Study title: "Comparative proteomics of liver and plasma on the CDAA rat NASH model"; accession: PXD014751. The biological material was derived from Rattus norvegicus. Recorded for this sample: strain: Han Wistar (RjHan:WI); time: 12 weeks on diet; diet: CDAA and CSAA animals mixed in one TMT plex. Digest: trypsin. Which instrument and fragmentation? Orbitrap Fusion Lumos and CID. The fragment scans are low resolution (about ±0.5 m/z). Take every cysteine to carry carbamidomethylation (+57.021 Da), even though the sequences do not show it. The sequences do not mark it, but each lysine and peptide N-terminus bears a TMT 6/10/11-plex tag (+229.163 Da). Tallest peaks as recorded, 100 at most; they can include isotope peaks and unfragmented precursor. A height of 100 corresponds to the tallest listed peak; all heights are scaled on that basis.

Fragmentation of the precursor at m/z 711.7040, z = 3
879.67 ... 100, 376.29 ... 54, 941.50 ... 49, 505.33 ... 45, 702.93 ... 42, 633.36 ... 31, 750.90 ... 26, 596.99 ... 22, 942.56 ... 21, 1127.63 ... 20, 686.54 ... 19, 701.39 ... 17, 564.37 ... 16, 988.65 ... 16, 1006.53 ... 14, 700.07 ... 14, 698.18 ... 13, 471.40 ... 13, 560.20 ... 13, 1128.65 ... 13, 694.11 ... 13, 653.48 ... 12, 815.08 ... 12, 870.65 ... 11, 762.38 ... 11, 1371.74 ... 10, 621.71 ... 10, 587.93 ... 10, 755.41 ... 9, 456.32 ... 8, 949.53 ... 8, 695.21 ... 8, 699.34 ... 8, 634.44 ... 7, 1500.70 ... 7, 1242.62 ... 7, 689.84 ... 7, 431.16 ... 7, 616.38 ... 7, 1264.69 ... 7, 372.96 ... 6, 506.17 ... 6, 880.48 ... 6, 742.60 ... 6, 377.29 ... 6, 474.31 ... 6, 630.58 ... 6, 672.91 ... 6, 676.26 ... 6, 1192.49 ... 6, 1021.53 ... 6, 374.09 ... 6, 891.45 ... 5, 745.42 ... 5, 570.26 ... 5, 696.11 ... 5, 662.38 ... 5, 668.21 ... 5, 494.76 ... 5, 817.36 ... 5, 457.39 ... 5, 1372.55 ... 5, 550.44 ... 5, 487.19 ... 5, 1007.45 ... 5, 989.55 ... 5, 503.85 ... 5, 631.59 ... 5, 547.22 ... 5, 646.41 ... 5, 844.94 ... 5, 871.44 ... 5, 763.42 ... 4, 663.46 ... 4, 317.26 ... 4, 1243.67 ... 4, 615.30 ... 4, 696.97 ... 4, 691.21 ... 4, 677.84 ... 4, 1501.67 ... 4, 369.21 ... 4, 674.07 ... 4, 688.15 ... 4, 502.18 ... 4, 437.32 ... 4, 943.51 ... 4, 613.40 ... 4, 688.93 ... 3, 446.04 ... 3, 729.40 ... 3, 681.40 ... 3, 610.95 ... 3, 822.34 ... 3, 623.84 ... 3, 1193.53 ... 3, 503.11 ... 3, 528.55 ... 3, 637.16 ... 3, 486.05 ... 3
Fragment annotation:
879.67  b(12)(2+)
376.29  y(1)
941.50  b(6)
505.33  y(2)
633.36  y(3)
750.90  b(10)(2+)
596.99  y(7)(2+)
942.56  b(6) M+1
1127.63  b(7)
686.54  b(9)(2+)
564.37  b(7)(2+)
1006.53  y(6)
471.40  b(6)(2+)
1128.65  b(7) M+1
815.08  b(11)(2+)
870.65  b(12)-H2O(2+)
762.38  y(4)
1371.74  b(9)
621.71  b(8)(2+)
587.93  y(7)-H2O(2+)
755.41  b(5)
456.32  b(2)
634.44  y(3) M+1
1500.70  b(10)
1242.62  b(8)
689.84  y(8)(2+)
616.38  y(3)-NH3
506.17  y(2) M+1
377.29  y(1) M+1
1192.49  y(7)
891.45  y(5)
745.42  y(4)-NH3
1372.55  b(9) M+1
1007.45  y(6) M+1
503.85  y(6)(2+)
763.42  y(4) M+1
1243.67  b(8) M+1
1501.67  b(10) M+1
1193.53  y(7) M+1
Possible identities:
* LLNQGWWDEEQEK	0.99
Mods: only the fixed ones; Molecular formula: C91[13C]8H147N21[15N]2O29; Theoretical neutral mass: 2132.0944 Da; Error: -2.0 ppm; Intensity explained: 61%; Bonds covered: 9 of 12; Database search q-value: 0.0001; From protein: 2-oxoisovalerate dehydrogenase subunit alpha, mitochondrial (Bckdha, P11960); Residues: 364-376; Organism: Rattus norvegicus; Specificity: one end was not made by the enzyme; Order taken from the database: L1-L2, N3-G5